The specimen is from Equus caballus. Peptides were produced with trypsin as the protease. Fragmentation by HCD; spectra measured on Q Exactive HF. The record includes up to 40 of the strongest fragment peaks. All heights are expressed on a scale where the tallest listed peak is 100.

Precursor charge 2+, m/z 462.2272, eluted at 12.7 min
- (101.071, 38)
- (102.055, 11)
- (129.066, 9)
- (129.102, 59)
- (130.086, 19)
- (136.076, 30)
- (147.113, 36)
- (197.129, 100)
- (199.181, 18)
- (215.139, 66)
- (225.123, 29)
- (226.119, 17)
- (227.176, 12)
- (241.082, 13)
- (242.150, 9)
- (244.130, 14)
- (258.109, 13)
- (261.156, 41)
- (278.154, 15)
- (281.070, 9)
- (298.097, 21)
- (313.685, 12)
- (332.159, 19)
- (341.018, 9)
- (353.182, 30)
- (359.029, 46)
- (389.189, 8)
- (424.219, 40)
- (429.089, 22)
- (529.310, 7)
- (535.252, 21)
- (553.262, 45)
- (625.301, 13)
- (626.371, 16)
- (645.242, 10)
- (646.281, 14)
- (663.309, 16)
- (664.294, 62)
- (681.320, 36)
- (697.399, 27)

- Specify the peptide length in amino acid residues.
  Number of residues: 7.

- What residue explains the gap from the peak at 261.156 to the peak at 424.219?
  The spacing of 163.063 matches tyrosine (Y), whose residue mass is 163.063.

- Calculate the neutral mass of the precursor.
  Applying (m/z − 1.00728) × 2 yields 922.440 Da.

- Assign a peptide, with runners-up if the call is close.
  ELQEYNK - secure, 99%

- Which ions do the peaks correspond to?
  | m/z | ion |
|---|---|
| 101.071 | imm Q |
| 102.055 | a1 |
| 129.102 | y1-18 |
| 130.086 | y1-17 |
| 136.076 | imm Y |
| 147.113 | y1 |
| 215.139 | a2 |
| 225.123 | b2-18 |
| 242.150 | int. LQ |
| 244.130 | y2-17 |
| 258.109 | int. QE |
| 261.156 | y2 |
| 332.159 | y5-18^2+ |
| 353.182 | b3-18 |
| 389.189 | y6-17^2+ |
| 424.219 | y3 |
| 535.252 | y4-18 |
| 553.262 | y4 |
| 664.294 | y5-17 |
| 681.320 | y5 |